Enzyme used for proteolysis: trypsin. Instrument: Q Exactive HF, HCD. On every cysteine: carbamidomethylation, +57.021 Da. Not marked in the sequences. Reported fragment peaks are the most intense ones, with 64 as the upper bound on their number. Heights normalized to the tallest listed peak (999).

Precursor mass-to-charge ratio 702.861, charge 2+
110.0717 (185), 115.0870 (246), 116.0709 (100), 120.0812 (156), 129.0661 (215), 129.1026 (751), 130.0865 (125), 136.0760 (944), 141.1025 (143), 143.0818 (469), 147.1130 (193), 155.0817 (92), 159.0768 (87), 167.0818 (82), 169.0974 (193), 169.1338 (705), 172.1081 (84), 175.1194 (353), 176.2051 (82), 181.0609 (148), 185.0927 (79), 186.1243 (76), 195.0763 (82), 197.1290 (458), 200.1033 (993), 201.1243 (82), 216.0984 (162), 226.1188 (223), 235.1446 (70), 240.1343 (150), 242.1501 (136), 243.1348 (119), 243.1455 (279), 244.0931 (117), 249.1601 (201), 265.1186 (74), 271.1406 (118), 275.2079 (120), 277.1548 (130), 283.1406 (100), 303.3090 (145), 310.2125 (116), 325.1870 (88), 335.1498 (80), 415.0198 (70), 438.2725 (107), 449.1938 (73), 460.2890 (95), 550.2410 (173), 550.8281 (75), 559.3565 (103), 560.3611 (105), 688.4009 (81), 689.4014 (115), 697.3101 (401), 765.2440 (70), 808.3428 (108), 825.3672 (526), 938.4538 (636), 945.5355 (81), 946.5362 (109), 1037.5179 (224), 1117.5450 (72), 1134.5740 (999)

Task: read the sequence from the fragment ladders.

With a charge of 2+, the precursor at m/z 702.861 amounts to 1403.707 Da as a neutral molecule.

For the y series, read from the C-terminus and start from water plus a proton (19.018):
y1 175.1194: +156.1016 = R
y2 335.1498: +160.0304 = C(+57.02)
y3 449.1938: +114.0440 = N
y4 550.2410: +101.0472 = T
y5 697.3101: +147.0691 = F
y6 825.3672: +128.0571 = Q
y7 938.4538: +113.0866 = L/I
y8 1037.5179: +99.0641 = V
y9 1134.5740: +97.0561 = P
MH+ minus the last y ion: 270.14 = perhaps N + R (order unknown)

b ladder as read from the N-terminus, with a proton (1.007) as the base:
b2 143.0818: +142.0745 = a gap consistent with A + A
b3 200.1033: +57.0215 = G
b4 271.1406: +71.0373 = A

Reading, N- to C-terminus: <gap 142.0745>GAPVLQFTNCR (unresolved stretches are given as masses). L is written for L/I.

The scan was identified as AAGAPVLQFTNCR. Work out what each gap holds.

142.0745 Da is AA, whose residues add up to 142.074.
The peptide's calculated mass is 1403.698 Da.

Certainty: confident
Ion assignments:
a2: 115.0870
imm F: 120.0812
int AG: 129.0661
int AP-CO: 141.1025
b2: 143.0818
int AP: 169.0974
int PV-CO: 169.1338
a3: 172.1081
y1: 175.1194
int PV: 197.1290
b3: 200.1033
int TN: 216.0984
int GAP: 226.1188
int LQ: 242.1501
a4: 243.1455
b4: 271.1406
int PVL: 310.2125
int GAPV: 325.1870
y2: 335.1498
int PVLQ: 438.2725
y3: 449.1938
y4: 550.2410
y5: 697.3101
y6-NH3: 808.3428
y6: 825.3672
y7: 938.4538
y8: 1037.5179
y9-NH3: 1117.5450
y9: 1134.5740